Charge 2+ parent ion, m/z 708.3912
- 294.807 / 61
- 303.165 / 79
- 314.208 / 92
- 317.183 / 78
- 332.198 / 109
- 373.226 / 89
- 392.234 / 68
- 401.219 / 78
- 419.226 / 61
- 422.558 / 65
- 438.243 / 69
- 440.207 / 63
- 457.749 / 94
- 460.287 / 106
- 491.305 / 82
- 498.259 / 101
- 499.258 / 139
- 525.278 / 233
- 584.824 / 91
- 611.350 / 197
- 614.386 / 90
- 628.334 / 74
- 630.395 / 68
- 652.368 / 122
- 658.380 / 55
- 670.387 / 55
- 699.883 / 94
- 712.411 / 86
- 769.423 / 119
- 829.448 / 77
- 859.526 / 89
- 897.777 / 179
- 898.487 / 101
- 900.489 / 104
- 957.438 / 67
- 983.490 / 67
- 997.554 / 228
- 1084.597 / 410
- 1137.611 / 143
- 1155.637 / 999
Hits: {"FLASVSTVLTSKY": 0.99}
Elemental formula: C66H106N14O20 | Mass error: -2.1 ppm | Neutral mass: 1414.768 Da | Stretches of unproven order: F1-L2, S6-V8, T10-Y13
Fragment annotation:
int TVL 314.208
int TSK 317.183
b3 332.198
b4-H2O 401.219
b4 419.226
y4 498.259
y5 611.350
parent-NH3(2+) 699.883
y8 898.487
y9 997.554
y10 1084.597
y11-H2O 1137.611
y11 1155.637

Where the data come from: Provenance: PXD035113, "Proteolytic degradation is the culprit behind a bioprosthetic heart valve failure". The analysed material came from Homo sapiens. The peptides come from proteins digested with trypsin. What were the spectra measured on? maXis.